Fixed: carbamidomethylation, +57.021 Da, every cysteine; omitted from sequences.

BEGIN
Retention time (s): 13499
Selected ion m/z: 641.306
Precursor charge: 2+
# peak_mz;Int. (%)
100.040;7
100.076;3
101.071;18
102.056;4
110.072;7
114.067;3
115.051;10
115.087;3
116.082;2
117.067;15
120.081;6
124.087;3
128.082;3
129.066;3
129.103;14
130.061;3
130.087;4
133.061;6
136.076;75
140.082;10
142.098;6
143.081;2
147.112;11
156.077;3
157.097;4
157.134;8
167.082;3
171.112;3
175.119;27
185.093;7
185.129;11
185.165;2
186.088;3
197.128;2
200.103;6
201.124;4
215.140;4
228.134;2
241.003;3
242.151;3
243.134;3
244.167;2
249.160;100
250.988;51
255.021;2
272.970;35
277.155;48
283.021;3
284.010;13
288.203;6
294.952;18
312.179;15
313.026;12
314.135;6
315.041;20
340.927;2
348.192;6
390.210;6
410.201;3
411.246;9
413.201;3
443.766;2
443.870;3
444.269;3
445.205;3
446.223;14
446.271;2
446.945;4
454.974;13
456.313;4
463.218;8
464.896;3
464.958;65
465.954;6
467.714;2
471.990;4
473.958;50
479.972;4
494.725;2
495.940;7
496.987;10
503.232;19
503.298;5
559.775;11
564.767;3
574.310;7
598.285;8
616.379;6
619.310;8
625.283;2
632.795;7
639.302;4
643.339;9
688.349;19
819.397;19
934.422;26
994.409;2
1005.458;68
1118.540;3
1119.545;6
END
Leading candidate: YLADMNYVHR [medium, 70%]; alternatively YLAN[Deamidated]MNYVHR [very low, 20%]
Fragment matches for the first candidate: y1 at 175.119; y2 at 312.179; y3 at 411.246; y4 at 574.310; y5 at 688.349; y6 at 819.397; y6²⁺ at 410.201; y7 at 934.422; y7²⁺ at 467.714; y8 at 1005.458; y8²⁺ at 503.232; y9 at 1118.540; y9²⁺ at 559.775; b2 at 277.155; b3 at 348.192; b4 at 463.218; y8-NH3²⁺ at 494.725; b4-H2O at 445.205; a2 at 249.160; prec-NH3²⁺ at 632.795; LA-CO internal at 157.134; LA internal at 185.129; immonium H at 110.072; immonium Y at 136.076

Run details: The sample was taken from Homo sapiens. Recorded for this sample: extract: multidrug inhibitor bead kinase enrichment; method: 2 m monolithic silica-C18 column, Q Exactive. The digest was prepared with trypsin. The peptide ions were fragmented by HCD.